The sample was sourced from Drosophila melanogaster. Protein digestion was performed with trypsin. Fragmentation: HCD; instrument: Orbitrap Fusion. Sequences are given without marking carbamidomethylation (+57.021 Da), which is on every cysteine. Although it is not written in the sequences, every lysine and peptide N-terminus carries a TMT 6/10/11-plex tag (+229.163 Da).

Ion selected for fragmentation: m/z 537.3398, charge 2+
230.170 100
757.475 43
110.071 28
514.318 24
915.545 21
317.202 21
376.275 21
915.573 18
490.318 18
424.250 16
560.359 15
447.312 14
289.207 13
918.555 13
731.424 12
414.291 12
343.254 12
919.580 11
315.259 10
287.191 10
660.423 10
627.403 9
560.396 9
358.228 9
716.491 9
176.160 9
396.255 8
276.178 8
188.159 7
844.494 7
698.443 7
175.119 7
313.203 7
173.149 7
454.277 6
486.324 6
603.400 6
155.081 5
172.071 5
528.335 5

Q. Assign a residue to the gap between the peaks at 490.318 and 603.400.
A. Peak-to-peak difference 113.082; matches leucine or isoleucine (L/I), residue mass 113.084.

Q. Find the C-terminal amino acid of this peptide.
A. Lysine, written K.

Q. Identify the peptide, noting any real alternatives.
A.
1. SPGIGGK 98%

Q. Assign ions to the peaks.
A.
230.170: intact tag
289.207: a(1)
317.202: b(1)
376.275: y(1)
490.318: y(3)
528.335: precursor-H2O^2+
603.400: y(4)
660.423: y(5)
757.475: y(6)

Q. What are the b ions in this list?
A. b1.

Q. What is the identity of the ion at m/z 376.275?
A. The annotation at m/z 376.275 is y(1), which stands for the last residue (K), charge 1+.

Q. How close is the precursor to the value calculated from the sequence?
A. Calculated m/z: 537.3396; error: +0.4 ppm.

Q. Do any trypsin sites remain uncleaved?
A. No, none.